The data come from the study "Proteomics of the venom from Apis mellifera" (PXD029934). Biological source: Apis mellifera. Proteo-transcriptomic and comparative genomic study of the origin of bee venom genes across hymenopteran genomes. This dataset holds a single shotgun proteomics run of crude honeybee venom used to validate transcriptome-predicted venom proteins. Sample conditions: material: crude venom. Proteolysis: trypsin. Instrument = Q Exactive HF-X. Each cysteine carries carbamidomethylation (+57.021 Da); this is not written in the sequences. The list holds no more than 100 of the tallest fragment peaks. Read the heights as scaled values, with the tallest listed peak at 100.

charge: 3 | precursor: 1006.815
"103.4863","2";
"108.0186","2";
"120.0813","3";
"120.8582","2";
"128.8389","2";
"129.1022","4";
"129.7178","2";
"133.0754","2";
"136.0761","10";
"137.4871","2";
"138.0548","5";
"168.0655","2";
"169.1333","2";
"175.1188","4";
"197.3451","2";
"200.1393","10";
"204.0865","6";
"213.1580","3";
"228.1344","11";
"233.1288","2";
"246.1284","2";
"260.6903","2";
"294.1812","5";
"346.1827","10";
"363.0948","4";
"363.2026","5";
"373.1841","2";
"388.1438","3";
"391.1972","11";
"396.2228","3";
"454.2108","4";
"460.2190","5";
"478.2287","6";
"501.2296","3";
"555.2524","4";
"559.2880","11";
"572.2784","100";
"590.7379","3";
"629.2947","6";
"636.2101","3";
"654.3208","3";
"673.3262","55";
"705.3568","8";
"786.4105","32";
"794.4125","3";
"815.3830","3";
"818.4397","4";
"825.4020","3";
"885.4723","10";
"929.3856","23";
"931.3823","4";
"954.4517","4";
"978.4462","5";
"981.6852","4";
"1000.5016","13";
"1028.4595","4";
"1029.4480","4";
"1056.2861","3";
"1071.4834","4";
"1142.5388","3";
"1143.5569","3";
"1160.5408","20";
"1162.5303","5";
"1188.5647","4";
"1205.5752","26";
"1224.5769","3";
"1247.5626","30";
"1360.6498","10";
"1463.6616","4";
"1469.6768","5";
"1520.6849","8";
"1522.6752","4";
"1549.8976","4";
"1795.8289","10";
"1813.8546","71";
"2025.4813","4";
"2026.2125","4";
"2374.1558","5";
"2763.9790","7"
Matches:
- NLYSVQLSGNEPPVCLSCDVLTPEGNR - almost certain
Theoretical neutral mass: 3017.4223 Da
Explained intensity: 73%
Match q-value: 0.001
Neutral mass: 3017.423 Da
Residues the ladder does not order: N1-L2, V5-Q6, S8-E11, P12-V14, P23-E24, G25-N26
Annotation:
Y immonium: 136.0761
y1: 175.1188
a2: 200.1393
internal-VL: 213.1580
b2: 228.1344
internal-PPV: 294.1812
y3: 346.1827
internal-SCD: 363.0948
a3: 363.2026
b3-H2O: 373.1841
internal-SGNE: 388.1438
b3: 391.1972
internal-PPVC: 454.2108
b4-H2O: 460.2190
b4: 478.2287
y5-NH3: 555.2524
b5-H2O: 559.2880
y5: 572.2784
y6: 673.3262
b6: 705.3568
y7: 786.4105
b7: 818.4397
y8: 885.4723
y9: 1000.5016
y10: 1160.5408
b11: 1205.5752
y11: 1247.5626
y12: 1360.6498
y13: 1520.6849
y16-H2O: 1795.8289
y16: 1813.8546